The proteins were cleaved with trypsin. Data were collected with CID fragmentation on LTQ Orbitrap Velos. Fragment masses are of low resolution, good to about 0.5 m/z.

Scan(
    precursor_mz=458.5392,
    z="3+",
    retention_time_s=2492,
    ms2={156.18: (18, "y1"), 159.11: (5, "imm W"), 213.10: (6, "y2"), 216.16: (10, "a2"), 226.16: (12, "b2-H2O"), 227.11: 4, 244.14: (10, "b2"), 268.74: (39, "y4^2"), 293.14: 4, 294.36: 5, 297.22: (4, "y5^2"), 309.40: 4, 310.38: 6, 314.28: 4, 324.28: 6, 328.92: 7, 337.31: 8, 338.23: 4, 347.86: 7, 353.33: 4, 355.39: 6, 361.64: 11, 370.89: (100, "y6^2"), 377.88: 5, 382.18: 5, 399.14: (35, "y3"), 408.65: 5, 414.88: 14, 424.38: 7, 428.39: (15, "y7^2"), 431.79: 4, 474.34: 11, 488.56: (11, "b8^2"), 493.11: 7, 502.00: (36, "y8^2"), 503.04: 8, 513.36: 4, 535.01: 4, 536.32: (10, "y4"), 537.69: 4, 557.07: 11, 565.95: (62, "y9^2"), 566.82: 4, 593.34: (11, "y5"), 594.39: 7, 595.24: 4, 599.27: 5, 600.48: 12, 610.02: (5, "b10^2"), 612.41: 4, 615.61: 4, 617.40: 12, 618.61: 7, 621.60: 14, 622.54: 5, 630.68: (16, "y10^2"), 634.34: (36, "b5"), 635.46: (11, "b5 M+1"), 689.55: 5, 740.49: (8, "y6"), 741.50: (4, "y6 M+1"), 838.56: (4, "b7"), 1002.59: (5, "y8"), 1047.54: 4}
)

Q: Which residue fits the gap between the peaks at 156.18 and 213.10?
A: The gap is 56.92, which matches glycine (G), residue mass 57.02.

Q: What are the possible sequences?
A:
- NEKFDFGHWGH - 99%

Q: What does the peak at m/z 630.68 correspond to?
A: The ion at m/z 630.68 is y10^2, corresponding to the last 10 residues (EKFDFGHWGH), charge 2+.

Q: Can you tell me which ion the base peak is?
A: You are looking at y6^2 at m/z 370.89, which corresponds to the last 6 residues (FGHWGH), charge 2+.